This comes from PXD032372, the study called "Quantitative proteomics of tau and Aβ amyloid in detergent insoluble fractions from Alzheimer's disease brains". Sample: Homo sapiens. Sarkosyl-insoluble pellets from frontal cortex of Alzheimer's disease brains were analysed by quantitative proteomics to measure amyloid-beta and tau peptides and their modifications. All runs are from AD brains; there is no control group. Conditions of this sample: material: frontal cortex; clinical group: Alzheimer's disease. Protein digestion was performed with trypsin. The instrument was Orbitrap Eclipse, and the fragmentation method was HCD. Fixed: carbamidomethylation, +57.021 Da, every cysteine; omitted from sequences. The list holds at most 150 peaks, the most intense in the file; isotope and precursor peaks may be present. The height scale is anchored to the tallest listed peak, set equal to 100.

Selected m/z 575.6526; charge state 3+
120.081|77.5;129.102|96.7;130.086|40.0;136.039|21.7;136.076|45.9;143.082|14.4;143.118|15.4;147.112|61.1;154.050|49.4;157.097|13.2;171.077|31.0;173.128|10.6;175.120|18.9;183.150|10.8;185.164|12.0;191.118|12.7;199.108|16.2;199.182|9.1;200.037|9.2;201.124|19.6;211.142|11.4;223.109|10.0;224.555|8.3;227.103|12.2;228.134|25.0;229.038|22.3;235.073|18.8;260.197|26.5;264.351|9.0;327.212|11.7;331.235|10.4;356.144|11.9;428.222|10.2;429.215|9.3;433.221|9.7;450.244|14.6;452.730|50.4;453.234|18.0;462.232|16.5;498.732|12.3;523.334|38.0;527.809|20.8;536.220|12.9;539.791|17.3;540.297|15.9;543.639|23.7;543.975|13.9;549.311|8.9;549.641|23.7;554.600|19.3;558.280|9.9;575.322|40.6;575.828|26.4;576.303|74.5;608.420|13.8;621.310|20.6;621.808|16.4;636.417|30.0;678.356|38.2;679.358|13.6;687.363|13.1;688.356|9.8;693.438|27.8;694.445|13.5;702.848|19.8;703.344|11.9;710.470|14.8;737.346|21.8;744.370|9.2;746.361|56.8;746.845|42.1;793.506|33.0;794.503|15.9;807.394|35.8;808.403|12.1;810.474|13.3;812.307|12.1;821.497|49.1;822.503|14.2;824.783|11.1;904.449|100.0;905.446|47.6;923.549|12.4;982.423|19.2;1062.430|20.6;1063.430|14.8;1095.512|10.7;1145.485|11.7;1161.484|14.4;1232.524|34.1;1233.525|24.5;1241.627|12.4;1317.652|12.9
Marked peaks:
y7 904.449
imm. F 120.081
y7(2+) 452.730
b8 821.497
y7 13C 905.446
y5 678.356
b5 523.334
y6 807.394
a8 793.506
b6 636.417
b7 693.438
y1 175.120
y7(2+) 13C 453.234
a8 13C 794.503
a2 143.118
y3 450.244
b8 13C 822.503
a6 608.420
y5 13C 679.358
b7 13C 694.445
y6 13C 808.403
PEE internal 356.144
b3 327.212
y3-NH3 433.221
y4 549.311
Best hit: GIRPVLGQPEEVQFR (0.99)
Calculated monoisotopic mass: 1723.9370 Da; Error: -0.6 ppm; Protein match: Leucine-rich repeat serine/threonine-protein kinase 1 (LRRK1, Q38SD2); Position in protein: 1479-1493; Species: Homo sapiens; Measured neutral mass: 1723.936 Da; Residues whose order the peaks leave open: G1-R3, P4-V5, Q13-F14